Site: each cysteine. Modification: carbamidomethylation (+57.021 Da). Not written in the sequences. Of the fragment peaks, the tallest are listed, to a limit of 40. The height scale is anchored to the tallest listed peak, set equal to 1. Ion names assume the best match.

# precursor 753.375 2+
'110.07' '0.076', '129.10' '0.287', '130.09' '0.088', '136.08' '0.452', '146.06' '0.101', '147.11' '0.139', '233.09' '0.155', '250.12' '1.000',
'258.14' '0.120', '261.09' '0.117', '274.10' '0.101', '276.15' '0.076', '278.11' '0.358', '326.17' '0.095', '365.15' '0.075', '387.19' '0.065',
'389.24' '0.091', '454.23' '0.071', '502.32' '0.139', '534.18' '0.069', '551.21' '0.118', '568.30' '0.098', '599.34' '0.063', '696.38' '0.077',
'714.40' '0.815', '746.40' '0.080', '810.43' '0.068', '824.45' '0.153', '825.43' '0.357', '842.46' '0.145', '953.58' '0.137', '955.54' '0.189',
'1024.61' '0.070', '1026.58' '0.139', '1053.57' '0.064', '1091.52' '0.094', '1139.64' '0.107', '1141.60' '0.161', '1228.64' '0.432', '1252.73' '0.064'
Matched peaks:
147.11: y1 +K
276.15: y2 +E
389.24: y3 +L
502.32: y4 +L
714.40: y6 +PD
842.46: y7 +Q
955.54: y8 +I
1026.58: y9 +A
1141.60: y10 +D
1228.64: y11 +S
278.11: b2 +NY
365.15: b3 +S
551.21: b5 +DA
129.10: y1-H2O
130.09: y1-NH3
258.14: y2-H2O
599.34: y5-H2O
824.45: y7-H2O
825.43: y7-NH3
261.09: b2-NH3
534.18: b5-NH3
250.12: a2
274.10: internal SDA
326.17: internal PDL
387.19: internal SDAI
454.23: internal IQPD
568.30: internal PDLLE
136.08: Y immonium
Best candidate: NYSDAIQPDLLEK, secure
Modifications: none | Explained intensity: 85% | Bond coverage: 10 of 12 | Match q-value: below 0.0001 | Source protein: TATA-binding protein interacting (TIP20) domain-containing protein (A0A7M7G789) | Protein positions: 681-693 | Species: Nasonia vitripennis | Precursor neutral mass: 1504.735 Da | Stretches of unproven order: N1-Y2, P8-D9

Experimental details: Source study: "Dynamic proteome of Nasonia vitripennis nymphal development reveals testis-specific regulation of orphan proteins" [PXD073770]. The sample originates from Nasonia vitripennis. Digestion: trypsin. Recorded on Q Exactive HF.